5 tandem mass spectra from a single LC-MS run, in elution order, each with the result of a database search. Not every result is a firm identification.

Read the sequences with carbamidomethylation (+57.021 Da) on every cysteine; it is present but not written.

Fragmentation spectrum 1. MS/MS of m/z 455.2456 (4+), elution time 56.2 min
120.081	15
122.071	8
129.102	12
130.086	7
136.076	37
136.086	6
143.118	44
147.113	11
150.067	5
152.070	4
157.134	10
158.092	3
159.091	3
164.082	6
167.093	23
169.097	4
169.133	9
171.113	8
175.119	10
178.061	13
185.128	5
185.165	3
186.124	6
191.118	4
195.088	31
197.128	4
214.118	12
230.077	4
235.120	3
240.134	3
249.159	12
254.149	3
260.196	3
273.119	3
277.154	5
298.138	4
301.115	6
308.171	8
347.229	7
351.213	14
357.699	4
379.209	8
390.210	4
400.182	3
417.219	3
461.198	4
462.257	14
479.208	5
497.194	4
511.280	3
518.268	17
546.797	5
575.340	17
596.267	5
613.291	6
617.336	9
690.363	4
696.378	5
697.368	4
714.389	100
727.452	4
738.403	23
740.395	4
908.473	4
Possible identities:
#1 VNVN[+0.9840]GGAIALGHPVGASGAR: fairly high, 90%
Monoisotopic mass: 1816.9544 Da
Identified fragments:
175.119  y1 +R
390.210  y4 +SGA
518.268  y6 +GA
617.336  y7 +V
714.389  y8 +P
357.699  y8++
908.473  y10 +GH
511.280  y11++ +L
546.797  y12++ +A
214.118  b2 +VN
613.291  b7
158.092  y1-NH3
696.378  y8-H2O
697.368  y8-NH3
417.219  y9-H2O++
596.267  b7-NH3
186.124  a2
230.077  int N[+0.9840]GG
254.149  int PVG
273.119  int GASG
301.115  int N[+0.9840]GGA
308.171  int LGH
379.209  int ALGH

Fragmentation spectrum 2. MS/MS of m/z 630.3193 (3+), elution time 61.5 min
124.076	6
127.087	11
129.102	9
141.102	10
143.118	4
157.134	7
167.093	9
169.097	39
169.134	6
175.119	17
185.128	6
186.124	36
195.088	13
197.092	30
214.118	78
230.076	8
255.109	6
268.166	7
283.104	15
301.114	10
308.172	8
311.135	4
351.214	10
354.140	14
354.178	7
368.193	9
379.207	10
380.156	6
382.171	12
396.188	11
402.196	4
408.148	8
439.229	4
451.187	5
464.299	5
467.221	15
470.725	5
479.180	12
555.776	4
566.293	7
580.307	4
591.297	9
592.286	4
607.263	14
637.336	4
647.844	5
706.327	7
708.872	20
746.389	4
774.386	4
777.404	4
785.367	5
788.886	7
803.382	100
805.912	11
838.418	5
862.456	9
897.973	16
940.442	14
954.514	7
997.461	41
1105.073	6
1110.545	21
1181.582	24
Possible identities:
#1 VNVN[-17.0265]GGAIALGHPVGCSGAR: medium, 70%
#2 something unlisted: very low, 30%
Identified fragments:
175.119  y1 +R
607.263  y6
706.327  y7 +V
803.382  y8 +P
402.196  y8++
940.442  y9 +H
470.725  y9++
997.461  y10 +G
1110.545  y11 +L
555.776  y11++
1181.582  y12 +A
591.297  y12++
788.886  y17++
838.418  y18++ +V
214.118  b2 +VN
467.221  b5 +VN[-17.0265]G
785.367  y8-H2O
197.092  b2-NH3
186.124  a2
439.229  a5
157.134  int AI-CO
167.093  int GH-CO
185.128  int AI
195.088  int GH
283.104  int N[-17.0265]GGA
308.172  int LGH
311.135  int NVN[-17.0265]
379.207  int ALGH

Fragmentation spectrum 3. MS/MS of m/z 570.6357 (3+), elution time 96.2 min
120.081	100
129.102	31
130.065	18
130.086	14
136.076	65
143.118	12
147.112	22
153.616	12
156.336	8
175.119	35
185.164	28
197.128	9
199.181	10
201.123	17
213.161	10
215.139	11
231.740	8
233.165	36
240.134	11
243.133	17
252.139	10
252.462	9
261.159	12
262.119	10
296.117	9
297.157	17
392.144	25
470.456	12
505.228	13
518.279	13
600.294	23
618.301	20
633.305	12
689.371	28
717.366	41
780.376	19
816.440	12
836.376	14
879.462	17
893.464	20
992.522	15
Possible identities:
#1 RNPYSVVLFDEIEK isolated at M+1: high, 99%
Monoisotopic mass: 1707.8832 Da
Identified fragments:
147.112  y1 +K
518.279  y4 +EIE
633.305  y5 +D
780.376  y6 +F
893.464  y7 +L
992.522  y8 +V
618.301  b5
717.366  b6 +V
816.440  b7 +V
129.102  y1-H2O
130.086  y1-NH3
600.294  b5-H2O
689.371  a6
185.164  int VL-CO
213.161  int VL
215.139  int EI-CO
233.165  int LF-CO
243.133  int EI
261.159  int LF
392.144  int FDE
505.228  int LFDE
120.081  immonium F
136.076  immonium Y

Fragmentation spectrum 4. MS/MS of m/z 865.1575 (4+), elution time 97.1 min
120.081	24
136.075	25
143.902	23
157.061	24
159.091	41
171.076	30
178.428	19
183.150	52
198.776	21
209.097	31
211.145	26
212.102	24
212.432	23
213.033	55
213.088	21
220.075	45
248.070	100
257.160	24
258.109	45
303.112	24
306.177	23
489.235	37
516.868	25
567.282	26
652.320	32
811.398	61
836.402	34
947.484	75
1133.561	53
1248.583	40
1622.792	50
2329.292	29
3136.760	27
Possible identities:
#1 SCTSSSTILSAHTSLCAAPIYDWGTEEQKQK isolated at M+1: low, 60%
#2 something unlisted: low, 40%
Identified fragments:
947.484  y8
1133.561  y9 +W
567.282  y9++
1248.583  y10 +D
811.398  y13++ +PIY
248.070  b2 +SC
257.160  y2-H2O
220.075  a2
303.112  int CAA
489.235  int PIYD
136.075  immonium Y
159.091  immonium W

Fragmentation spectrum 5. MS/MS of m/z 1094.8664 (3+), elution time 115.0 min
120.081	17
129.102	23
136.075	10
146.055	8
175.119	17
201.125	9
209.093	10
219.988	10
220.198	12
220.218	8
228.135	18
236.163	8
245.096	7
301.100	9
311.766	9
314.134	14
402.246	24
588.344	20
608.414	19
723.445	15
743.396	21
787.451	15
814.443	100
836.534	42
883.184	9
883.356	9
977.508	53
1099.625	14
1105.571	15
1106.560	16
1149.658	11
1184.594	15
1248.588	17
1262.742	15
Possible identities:
#1 KGPVLIDIPTDIMEEDM[+15.9949]DFQYPESVNIR isolated at M+2: low, 60%
#2 KGPVLIDIPTDIM[+15.9949]EEDMDFQYPESVNIR isolated at M+2: very low, 30%
These differ only in where the modification sits.
Identified fragments for the first candidate:
175.119  y1 +R
402.246  y3 +NI
588.344  y5 +SV
814.443  y7 +PE
977.508  y8 +Y
1105.571  y9 +Q
608.414  b6
723.445  b7 +D
836.534  b8 +I
1149.658  b11 +PTD
1262.742  b12 +I
228.135  int NI
314.134  int PTD
120.081  immonium F
136.075  immonium Y

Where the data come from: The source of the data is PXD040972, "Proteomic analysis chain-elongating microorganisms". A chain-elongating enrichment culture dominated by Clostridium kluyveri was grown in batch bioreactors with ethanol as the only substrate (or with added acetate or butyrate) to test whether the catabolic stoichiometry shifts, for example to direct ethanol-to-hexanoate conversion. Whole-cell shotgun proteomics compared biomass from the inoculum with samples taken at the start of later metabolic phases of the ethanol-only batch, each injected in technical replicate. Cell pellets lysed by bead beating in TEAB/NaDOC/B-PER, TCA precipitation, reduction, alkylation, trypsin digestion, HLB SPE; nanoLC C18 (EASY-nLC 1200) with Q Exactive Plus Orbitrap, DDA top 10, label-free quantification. Experimental condition: organism: Clostridium kluyveri-dominated enrichment culture; material: cell pellet; medium: mineral medium. Protein digestion was performed with trypsin. Note that fragmentation was by HCD.